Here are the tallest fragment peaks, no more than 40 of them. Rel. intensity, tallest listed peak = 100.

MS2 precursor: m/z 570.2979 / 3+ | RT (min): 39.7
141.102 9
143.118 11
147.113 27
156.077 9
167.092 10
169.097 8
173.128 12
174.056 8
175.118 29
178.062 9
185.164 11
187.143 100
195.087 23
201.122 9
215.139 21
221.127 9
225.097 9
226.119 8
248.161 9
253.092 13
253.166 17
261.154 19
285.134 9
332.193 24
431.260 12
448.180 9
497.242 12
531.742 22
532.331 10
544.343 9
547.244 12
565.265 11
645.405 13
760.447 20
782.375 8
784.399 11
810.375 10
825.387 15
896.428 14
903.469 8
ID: QSSYVLQTEELVANK
Assignment confidence: 99%
Monoisotopic mass: 1707.8679 Da
Precursor error: +2.3 ppm
Matched intensity: 21%
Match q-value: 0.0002
From protein: Semenogelin-1 (SEMG1, P04279)
Position in protein: 191-205
Species: Homo sapiens
Termini: one end was not made by the enzyme
Residues whose order the peaks leave open: Q1-V5, L6-Q7, T8-E10
Assigned peaks:
- y1, 147.113
- y2, 261.154
- y3, 332.193
- y4, 431.260
- b4-H2O, 448.180
- y5, 544.343
- b5-H2O, 547.244
- b5, 565.265
- y8, 903.469

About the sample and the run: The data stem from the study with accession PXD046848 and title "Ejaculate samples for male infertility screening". The material is from Homo sapiens. Experimental condition: material: seminal plasma; clinical group: healthy normozoospermic fertile. Cleaved with trypsin. Instrument for these spectra: Q Exactive HF.